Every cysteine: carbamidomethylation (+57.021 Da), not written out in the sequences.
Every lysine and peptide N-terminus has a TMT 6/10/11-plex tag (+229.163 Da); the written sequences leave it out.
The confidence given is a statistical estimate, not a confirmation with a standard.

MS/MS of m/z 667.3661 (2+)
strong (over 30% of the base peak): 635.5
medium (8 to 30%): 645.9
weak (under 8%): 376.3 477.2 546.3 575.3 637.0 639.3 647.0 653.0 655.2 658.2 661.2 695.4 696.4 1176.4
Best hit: M[+15.9949]FDAFTK [very likely, 90%]
Modified residues: oxidation on M1; Chemical formula: C56[13C]8H98N10[15N]2O16S; Precursor mass error: +1.7 ppm; Cleavages seen: 2 of 6; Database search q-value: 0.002; Measured neutral mass: 1332.718 Da; Stretches of unproven order: M1-D3, A4-T6
Annotation:
695.4,y4
639.3,b3
376.3,y1
696.4,y4 13C

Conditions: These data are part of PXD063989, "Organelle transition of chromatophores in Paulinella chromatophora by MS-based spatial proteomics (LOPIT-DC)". The sample material stems from Paulinella chromatophora. Recorded for this sample: material: cells; channels: 10 differential centrifugation fractions plus whole cell lysate. Digestion was done with trypsin. For these measurements the instrument was Orbitrap Fusion Lumos and fragmentation was done by CID. Low-resolution MS/MS; allow 0.5 m/z on fragment masses.